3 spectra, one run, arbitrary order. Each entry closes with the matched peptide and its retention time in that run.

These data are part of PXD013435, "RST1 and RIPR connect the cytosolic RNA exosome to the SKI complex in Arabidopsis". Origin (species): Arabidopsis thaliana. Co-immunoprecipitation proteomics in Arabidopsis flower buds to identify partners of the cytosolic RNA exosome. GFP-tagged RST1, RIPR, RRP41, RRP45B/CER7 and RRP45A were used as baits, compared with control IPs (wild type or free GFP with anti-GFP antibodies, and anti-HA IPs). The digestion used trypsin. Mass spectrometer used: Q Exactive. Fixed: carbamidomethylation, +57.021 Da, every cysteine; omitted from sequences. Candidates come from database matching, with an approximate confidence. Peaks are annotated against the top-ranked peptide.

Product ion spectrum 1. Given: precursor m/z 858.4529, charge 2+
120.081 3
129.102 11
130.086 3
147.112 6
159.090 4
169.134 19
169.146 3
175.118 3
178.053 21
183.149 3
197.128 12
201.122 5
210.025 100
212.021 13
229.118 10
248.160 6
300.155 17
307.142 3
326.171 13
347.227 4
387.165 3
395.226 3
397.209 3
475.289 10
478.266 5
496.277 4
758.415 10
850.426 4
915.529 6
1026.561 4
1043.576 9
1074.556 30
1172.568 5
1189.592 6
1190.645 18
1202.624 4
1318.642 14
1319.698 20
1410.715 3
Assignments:
ion	m/z
imm F	120.081
y1-H2O	129.102
y1-NH3	130.086
y1	147.112
y2	248.160
internal PVE	326.171
y3	347.227
b4	397.209
y4	475.289
y13++	758.415
y8	915.529
y9-NH3	1026.561
y9	1043.576
y10	1190.645
y11	1319.698
Call: EAPVEFQNNLVQVTK (0.99)
Probably co-isolated: DLAVEGNEIIREACK [z=2] - b2 229.118, b3 300.155, y2 307.142, y10 1189.592, y11 1318.642, b13 1410.715
RT: 104.1 min

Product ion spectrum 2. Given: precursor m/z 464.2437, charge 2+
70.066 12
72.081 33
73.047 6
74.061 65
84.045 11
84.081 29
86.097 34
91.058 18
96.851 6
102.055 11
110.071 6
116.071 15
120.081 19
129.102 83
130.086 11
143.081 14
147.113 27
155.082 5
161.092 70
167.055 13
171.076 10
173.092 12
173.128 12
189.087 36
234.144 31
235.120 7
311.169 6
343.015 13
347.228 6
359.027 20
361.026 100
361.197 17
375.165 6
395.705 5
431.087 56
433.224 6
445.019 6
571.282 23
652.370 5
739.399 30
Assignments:
ion	m/z
a1	74.061
imm K-NH3	84.081
imm L/I	86.097
imm F	120.081
y1-H2O	129.102
y1-NH3	130.086
y1	147.113
a2	161.092
b2-H2O	171.076
b2	189.087
y2	234.144
y3	347.228
y7-H2O++	361.197
y6	652.370
y7	739.399
Call: TSSGTFISK (0.99)
RT: 39.8 min

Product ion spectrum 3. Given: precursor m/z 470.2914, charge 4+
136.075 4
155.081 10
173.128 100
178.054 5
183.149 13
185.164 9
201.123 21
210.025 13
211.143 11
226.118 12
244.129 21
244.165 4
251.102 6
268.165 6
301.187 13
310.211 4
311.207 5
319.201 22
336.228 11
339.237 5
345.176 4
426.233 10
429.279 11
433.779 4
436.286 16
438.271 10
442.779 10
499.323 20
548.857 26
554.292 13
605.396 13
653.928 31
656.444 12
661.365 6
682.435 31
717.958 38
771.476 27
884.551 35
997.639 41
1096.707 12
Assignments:
ion	m/z
internal GP	155.081
a2	173.128
internal PL-CO	183.149
b2	201.123
internal PL	211.143
internal AGP	226.118
internal DK	244.129
y2	244.165
internal GPL	268.165
y3	301.187
internal PLV	310.211
b4	345.176
b5-H2O	426.233
y4	429.279
y8-H2O++	433.779
y12+++	436.286
y8++	442.779
y9++	499.323
y10++	548.857
b7-H2O	554.292
y11++	605.396
y12++	653.928
y6	656.444
y13++	682.435
y14++	717.958
y7	771.476
y8	884.551
y9	997.639
y10	1096.707
Call: TVSGVAGPLVILDKVKGPK (0.99)
RT: 107.2 min